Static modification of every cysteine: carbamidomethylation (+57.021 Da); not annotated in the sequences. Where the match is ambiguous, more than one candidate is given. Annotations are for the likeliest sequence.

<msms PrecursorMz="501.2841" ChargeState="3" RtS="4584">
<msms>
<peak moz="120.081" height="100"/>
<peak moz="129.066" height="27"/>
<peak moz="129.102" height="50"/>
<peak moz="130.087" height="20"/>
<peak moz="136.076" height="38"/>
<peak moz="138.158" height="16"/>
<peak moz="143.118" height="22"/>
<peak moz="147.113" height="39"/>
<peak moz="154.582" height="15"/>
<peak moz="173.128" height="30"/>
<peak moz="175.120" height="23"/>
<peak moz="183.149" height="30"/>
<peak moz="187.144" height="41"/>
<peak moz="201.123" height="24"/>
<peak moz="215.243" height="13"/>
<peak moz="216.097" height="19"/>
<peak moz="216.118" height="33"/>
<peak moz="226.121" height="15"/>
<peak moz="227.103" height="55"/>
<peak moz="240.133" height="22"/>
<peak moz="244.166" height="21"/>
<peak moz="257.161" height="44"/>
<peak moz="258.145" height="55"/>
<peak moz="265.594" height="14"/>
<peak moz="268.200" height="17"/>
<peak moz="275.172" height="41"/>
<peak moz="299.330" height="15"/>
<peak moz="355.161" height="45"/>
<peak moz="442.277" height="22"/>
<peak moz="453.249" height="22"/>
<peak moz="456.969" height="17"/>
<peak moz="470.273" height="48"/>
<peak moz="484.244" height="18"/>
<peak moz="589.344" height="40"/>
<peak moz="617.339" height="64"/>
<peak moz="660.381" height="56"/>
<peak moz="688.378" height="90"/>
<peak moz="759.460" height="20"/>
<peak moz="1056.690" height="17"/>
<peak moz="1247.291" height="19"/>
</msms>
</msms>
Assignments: 147.113 y1 +K; 275.172 y2 +Q; 470.273 b4; 617.339 b5 +F; 688.378 b6 +A; 129.102 y1-H2O; 130.087 y1-NH3; 257.161 y2-H2O; 258.145 y2-NH3; 484.244 y4-NH3; 453.249 b4-NH3; 442.277 a4; 589.344 a5; 660.381 a6; 355.161 int(PEQ); 120.081 immonium F
Assignment: REALFAVTIPEQK
Certainty: 90%
Also possible: none in contention
Chemical formula: C68H112N18O20
Backbone bonds with an ion: 5 of 12
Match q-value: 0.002
From protein: L-threonine dehydratase (ilvA, B4F1U4)
Protein positions: 337-349
Organism: Proteus mirabilis
Order not fixed by the main ion series: R1-L4, V7-E11

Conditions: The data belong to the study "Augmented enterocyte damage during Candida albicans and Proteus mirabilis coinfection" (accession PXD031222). Species listed for the study: Candida albicans and Proteus mirabilis HI4320. Protease used: trypsin. Mass spectrometer used: Q Exactive HF.